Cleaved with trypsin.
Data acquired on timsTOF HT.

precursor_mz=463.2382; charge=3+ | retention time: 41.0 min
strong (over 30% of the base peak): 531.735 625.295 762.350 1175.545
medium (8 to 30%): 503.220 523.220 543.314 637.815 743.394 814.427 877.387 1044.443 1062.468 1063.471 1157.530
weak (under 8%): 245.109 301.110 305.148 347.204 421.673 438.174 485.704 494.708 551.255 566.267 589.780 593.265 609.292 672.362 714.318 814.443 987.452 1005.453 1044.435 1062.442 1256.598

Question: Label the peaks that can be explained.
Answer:
347.204,y3
625.295,y5
762.350,y6
877.387,y7
1005.453,y8
503.220,y8(2+)
1062.468,y9
531.735,y9(2+)
1175.545,y10
637.815,y11(2+)
494.708,y8-NH3(2+)
1044.443,y9-H2O
523.220,y9-NH3(2+)
1157.530,y10-H2O
1256.598,y11-H2O
438.174,int(GQDH)

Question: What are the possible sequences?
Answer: LVIGQDHYDTAR (99%)